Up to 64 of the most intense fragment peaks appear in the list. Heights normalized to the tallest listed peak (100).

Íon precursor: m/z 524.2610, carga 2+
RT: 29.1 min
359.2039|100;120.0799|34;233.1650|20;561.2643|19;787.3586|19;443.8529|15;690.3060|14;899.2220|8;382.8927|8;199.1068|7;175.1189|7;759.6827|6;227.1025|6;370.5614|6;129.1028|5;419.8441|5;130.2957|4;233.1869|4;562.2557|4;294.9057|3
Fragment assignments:
ion	m/z
y1 +R	175.1189
y3 +PS	359.2039
y5 +SD	561.2643
y6 +E	690.3060
y7 +P	787.3586
a2	233.1650
int. PE-CO	199.1068
int. PE	227.1025
imm. F	120.0799
Peptide matches:
1. FIPESDPSR: 99%
Mods: none
Chemical formula: C46H70N12O16
Precursor error: +4.0 ppm
Explained intensity: 77%
Cleavages seen: 5 of 8
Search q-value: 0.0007
Protein: SSD domain-containing protein (HMPREF9195_00401, A0AA87NNA2)
Location: 45-53
Order taken from the database: F1-I2, S5-D6, P7-S8

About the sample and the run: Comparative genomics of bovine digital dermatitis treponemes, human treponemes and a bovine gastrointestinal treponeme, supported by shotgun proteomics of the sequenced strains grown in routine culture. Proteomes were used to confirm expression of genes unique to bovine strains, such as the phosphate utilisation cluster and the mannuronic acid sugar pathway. Sample details: material: cell pellet. Digest: trypsin. The mass spectrometer used for acquisition was Q Exactive.